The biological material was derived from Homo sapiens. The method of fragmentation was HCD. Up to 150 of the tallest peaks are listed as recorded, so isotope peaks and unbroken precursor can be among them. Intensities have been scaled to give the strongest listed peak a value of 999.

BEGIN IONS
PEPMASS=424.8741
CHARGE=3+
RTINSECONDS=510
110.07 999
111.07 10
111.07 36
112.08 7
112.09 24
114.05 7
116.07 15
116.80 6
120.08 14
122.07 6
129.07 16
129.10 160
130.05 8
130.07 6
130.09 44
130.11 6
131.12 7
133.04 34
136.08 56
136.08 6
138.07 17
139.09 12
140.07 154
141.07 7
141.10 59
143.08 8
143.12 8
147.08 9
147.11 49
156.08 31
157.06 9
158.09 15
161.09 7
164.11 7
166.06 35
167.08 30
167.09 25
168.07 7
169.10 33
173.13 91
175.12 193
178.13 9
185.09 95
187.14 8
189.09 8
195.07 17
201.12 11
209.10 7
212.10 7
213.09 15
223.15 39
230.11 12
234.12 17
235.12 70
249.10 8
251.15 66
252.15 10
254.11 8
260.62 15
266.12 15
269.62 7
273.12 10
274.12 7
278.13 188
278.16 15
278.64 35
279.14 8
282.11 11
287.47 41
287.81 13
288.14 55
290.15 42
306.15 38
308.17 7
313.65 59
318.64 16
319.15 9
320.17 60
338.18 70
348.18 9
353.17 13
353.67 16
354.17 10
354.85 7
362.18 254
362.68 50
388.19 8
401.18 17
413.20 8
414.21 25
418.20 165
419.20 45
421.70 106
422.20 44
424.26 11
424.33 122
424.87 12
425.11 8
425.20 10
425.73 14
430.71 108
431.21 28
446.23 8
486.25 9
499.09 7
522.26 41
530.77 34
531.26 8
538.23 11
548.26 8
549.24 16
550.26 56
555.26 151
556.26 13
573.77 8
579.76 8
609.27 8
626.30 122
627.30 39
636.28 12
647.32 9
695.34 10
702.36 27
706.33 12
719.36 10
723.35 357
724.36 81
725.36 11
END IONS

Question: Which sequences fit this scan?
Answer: (pyro)-QTSLHPAHQDR
Match confidence: 99%
Also possible: none

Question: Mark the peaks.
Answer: immonium H at 110.07; immonium H isotope at 111.07; immonium R-NH3 at 112.09; int PA-CO at 141.10; y1-NH3 at 158.09; int TS-CO at 161.09; int PA at 169.10; int SL-CO at 173.13; y1 at 175.12; a2 at 185.09; int TS at 189.09; b2-H2O at 195.07; int SL at 201.12; int AH at 209.10; b2 at 213.09; int LH-CO at 223.15; int HP at 235.12; int LH at 251.15; int LH isotope at 252.15; int HQ at 266.12; y4-NH3++ at 269.62; y2-NH3 at 273.12; y4++ at 278.13; y4++ isotope at 278.64; y4++ 2nd isotope at 279.14; b3-H2O at 282.11; y2 at 290.15; int HPA at 306.15; y5++ at 313.65; int SLH-H2O at 320.17; int SLH at 338.18; y6-H2O++ at 353.17; y6-NH3++ at 353.67; y6++ at 362.18; y6++ isotope at 362.68; y3-NH3 at 401.18; y3 at 418.20; y3 isotope at 419.20; y7-H2O++ at 421.70; y7-H2O++ isotope at 422.20; prec+++ at 424.87; y7++ at 430.71; y7++ isotope at 431.21; a5 at 522.26; y9++ at 530.77; y9++ isotope at 531.26; y4-NH3 at 538.23; int PAHQD at 549.24; b5 at 550.26; y4 at 555.26; y4 isotope at 556.26; y5-NH3 at 609.27; y5 at 626.30; y5 isotope at 627.30; b6 at 647.32; y6-NH3 at 706.33; y6 at 723.35; y6 isotope at 724.36; y6 2nd isotope at 725.36

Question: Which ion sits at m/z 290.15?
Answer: At m/z 290.15: y2, corresponding to the last 2 residues (DR), charge 1+.

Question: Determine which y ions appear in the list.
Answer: y1, y2, y3, y4, y5, y6, y7 and y9.

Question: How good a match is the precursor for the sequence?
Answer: Against the calculated m/z of 424.8742, the error is -0.2 ppm.